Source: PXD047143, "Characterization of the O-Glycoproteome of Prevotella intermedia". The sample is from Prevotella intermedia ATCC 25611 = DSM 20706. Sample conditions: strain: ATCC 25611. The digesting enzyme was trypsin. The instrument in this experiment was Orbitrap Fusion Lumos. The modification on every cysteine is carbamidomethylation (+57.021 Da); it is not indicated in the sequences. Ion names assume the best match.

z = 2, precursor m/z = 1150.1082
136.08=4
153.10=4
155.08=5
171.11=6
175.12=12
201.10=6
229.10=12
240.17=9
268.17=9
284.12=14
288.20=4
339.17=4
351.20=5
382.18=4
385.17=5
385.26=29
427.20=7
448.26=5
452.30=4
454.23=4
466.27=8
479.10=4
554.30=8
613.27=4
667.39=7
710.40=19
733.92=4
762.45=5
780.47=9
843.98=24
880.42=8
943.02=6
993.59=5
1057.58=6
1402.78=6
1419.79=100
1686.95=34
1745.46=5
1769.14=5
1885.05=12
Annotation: 175.12 -> y1 +R, 288.20 -> y2 +L, 554.30 -> y4 +HE, 667.39 -> y5 +L, 780.47 -> y6 +L, 993.59 -> y8 +NV, 1419.79 -> y12, 710.40 -> y12++, 1686.95 -> y15 +PGI, 843.98 -> y15++, 1885.05 -> y17 +PT, 943.02 -> y17++, 284.12 -> b3 +GEP, 613.27 -> b6 +MPT, 880.42 -> b9 +PGI, 1402.78 -> y12-NH3, 155.08 -> internal-PG, 171.11 -> internal-GI, 201.10 -> internal-PM-CO, 229.10 -> internal-PM, 268.17 -> internal-PGI, 427.20 -> internal-PMPT, 466.27 -> internal-PTPGI
What it could be:
- GEPMPTPGIPESLNVLLHELR (confident, 99%)
Mods: none; Explained intensity: 75%; Measured neutral mass: 2298.202 Da